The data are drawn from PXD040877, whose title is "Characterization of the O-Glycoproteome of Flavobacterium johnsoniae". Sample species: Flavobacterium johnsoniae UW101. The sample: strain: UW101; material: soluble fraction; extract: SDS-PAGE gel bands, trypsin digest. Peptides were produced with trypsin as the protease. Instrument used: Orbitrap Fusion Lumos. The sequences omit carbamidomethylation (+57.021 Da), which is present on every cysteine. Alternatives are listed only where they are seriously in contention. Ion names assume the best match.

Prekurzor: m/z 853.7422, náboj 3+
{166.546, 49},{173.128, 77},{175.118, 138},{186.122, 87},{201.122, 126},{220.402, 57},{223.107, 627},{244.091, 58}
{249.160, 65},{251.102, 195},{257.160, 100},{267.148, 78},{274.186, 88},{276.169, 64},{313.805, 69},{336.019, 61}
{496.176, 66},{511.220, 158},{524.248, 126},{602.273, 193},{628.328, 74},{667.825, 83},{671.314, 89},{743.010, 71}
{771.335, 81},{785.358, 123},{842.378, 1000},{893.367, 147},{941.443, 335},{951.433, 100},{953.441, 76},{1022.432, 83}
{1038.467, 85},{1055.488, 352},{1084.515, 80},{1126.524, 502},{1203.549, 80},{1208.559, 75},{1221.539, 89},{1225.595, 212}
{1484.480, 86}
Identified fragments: 842.38 y7; 223.11 a2; 1126.52 y10; 1055.49 y9; 941.44 y8; 1225.60 y11; 251.10 b2; 602.27 b10-H2O 2+; 511.22 b8 2+; 893.37 b7; 175.12 y1; 524.25 y4; 201.12 internal IS; 785.36 y6; 257.16 y2-NH3; 1221.54 b10; 671.31 y5; 274.19 y2; 1038.47 y9-NH3; 667.83 b11 2+; 173.13 internal IS-CO; 1208.56 y11-NH3; 496.18 internal DHDQ; 276.17 internal FK; 244.09 internal DQ
Potential peptides:
- SYFKDHDQISIVANVGNFSM(diox)VR, highly likely
Mass error: -6.9 ppm
Matched intensity: 81%
Bonds covered: 14 of 21
From protein: Two component transcriptional regulator, LuxR family (Fjoh_1791, A5FJ00)